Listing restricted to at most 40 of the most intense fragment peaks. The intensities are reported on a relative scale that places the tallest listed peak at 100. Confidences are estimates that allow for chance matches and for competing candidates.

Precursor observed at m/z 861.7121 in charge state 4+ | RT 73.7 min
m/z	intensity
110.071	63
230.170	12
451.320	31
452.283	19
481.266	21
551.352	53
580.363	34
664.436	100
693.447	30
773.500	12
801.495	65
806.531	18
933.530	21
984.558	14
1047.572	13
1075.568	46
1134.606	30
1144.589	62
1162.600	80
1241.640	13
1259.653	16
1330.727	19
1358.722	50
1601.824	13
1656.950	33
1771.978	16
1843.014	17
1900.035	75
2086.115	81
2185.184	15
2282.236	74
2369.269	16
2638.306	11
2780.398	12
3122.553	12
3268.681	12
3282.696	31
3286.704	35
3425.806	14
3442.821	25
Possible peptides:
#1 [+304.2071]-FVIHC[+57.0215]NSPVWGADK[+304.2071]C[+57.0215]EELLEK[+304.2071] (high)
PTMs: a TMTpro tag on the N-terminus, carbamidomethylation on C5, a TMTpro tag on K14, carbamidomethylation on C15 and a TMTpro tag on K21 | Calculated monoisotopic mass: 3442.8199 Da | Precursor mass error: -0.2 ppm | Share of listed intensity explained: 87% | Bonds covered: 17 of 20 | Protein match: Core histone macro-H2A.1 (Macroh2a1, Q02874) | Species: Rattus norvegicus | Observed mass: 3442.819 Da | Order not fixed by the main ion series: K14-E17
Assignments: y1 at 451.320, y2 at 580.363, y3 at 693.447, y4 at 806.531, y8 at 1656.950, y9 at 1771.978, y10 at 1843.014, y11 at 1900.035, y12 at 2086.115, y13 at 2185.184, y14 at 2282.236, y15 at 2369.269, y18 at 2780.398, b1 at 452.283, b2 at 551.352, b3 at 664.436, b4 at 801.495, b5++ at 481.266, b6 at 1075.568, b7 at 1162.600, b8 at 1259.653, b9 at 1358.722, b11 at 1601.824, b17 at 2638.306, b7-H2O at 1144.589, b8-H2O at 1241.640, a4 at 773.500, a6 at 1047.572, a7 at 1134.606, a9 at 1330.727, Imm-H at 110.071

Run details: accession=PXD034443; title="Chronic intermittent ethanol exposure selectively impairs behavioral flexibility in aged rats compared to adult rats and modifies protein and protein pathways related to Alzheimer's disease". The sample under study is from Rattus norvegicus. Proteolysis: trypsin. Instrument: Q Exactive HF.